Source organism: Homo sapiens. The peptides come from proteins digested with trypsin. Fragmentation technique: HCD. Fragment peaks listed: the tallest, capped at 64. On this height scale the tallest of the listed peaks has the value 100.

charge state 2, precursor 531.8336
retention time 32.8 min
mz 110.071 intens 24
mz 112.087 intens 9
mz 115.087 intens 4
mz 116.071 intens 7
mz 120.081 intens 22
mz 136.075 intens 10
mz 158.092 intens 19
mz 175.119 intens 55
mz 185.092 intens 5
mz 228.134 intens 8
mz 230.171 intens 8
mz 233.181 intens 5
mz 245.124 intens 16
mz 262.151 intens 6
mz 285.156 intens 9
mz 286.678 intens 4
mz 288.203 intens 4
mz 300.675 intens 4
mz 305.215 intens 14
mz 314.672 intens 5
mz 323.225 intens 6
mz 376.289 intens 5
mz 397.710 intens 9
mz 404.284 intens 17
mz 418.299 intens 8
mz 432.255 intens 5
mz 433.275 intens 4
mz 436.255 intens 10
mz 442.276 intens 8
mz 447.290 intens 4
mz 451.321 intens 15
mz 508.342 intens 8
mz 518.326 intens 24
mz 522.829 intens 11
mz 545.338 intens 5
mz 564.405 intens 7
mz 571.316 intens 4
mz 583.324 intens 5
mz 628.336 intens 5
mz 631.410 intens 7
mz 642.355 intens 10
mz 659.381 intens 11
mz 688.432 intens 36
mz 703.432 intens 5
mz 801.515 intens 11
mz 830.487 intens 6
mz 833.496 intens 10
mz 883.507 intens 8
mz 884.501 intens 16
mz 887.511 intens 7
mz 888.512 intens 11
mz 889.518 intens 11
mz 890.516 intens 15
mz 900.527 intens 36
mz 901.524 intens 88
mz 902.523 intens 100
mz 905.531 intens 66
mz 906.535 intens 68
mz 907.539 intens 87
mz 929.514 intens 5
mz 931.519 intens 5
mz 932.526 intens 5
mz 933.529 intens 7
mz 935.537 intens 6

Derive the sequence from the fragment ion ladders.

A precursor at m/z 531.8336 with charge 2+ means a neutral mass of 1061.653 Da.

y-ion series, C-terminus onward, starting at 19.018 (water plus a proton):
y1 175.119: +156.101 = R
y2 262.151: +87.032 = S
y4 432.255: +170.104 = a gap, perhaps A + V, or G + L/I
y5 545.338: +113.083 = L/I
y6 659.381: +114.043 = N
From the last y ion to the intact peptide (MH+): 403.28 = V with the terminal +304.21

b ions in order from the N-terminus, measured from a proton (1.007):
b1 404.284: +403.277 = V with the terminal +304.21
b2 518.326: +114.042 = N
b3 631.410: +113.084 = L/I
b4 688.432: +57.022 = G
b5 801.515: +113.083 = L/I
From the final b ion to the whole peptide (MH+ minus water): 243.13 = a gap, perhaps R + S

Match: [TMTpro]-VNLGLSR, calculated mass 1061.652 Da. These steps cannot tell L from I.

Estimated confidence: 0.99
Fragment assignments: y1 175.119; b4 688.432; b2 518.326; y1-NH3 158.092; b1 404.284; y2-NH3 245.124; whole tag 305.215; y6 659.381; prec-H2O++ 522.829; b5 801.515; y6-NH3 642.355; internal-NLG 285.156; imm R-NH3 112.087; b3 631.410; y2 262.151; a1 376.289; y5 545.338; y4 432.255